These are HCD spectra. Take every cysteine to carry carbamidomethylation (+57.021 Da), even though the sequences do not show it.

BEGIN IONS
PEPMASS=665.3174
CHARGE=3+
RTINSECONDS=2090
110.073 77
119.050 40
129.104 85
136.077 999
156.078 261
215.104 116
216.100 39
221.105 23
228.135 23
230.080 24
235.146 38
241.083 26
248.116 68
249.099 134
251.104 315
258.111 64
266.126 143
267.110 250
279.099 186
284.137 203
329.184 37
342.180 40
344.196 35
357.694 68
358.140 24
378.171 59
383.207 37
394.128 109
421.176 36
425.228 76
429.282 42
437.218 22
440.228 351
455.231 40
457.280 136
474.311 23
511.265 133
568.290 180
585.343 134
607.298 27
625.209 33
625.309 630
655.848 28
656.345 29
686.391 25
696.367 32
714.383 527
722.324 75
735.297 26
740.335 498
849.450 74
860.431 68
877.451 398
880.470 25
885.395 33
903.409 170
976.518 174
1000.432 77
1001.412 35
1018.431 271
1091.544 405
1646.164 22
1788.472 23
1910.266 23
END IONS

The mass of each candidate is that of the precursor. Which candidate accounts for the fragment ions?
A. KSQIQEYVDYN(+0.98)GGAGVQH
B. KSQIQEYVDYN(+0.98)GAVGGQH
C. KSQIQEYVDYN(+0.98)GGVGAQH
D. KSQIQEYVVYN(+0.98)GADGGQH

The answer is A.

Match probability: 99%
Labelled peaks: 110.073 imm(H) | 136.077 imm(Y) | 156.078 y1 | 215.104 internal VD | 216.100 internal SQ | 228.135 internal VQ | 230.080 internal N(+0.98)GG | 251.104 internal DY-28 | 258.111 internal QE | 266.126 y2-18 | 267.110 y2-17 | 279.099 internal DY | 284.137 y2 | 329.184 internal SQI | 344.196 b3 | 357.694 b6^2 | 378.171 internal YVD | 383.207 y3 | 394.128 internal DYN(+0.98) | 421.176 internal QEY | 429.282 a4 | 440.228 y4 | 457.280 b4 | 511.265 y5 | 568.290 y6 | 585.343 b5 | 625.309 y7 | 686.391 a6 | 696.367 b6-18 | 714.383 b6 | 740.335 y8 | 849.450 a7 | 877.451 b7 | 903.409 y9 | 976.518 b8 | 1001.412 y10-17 | 1018.431 y10 | 1091.544 b9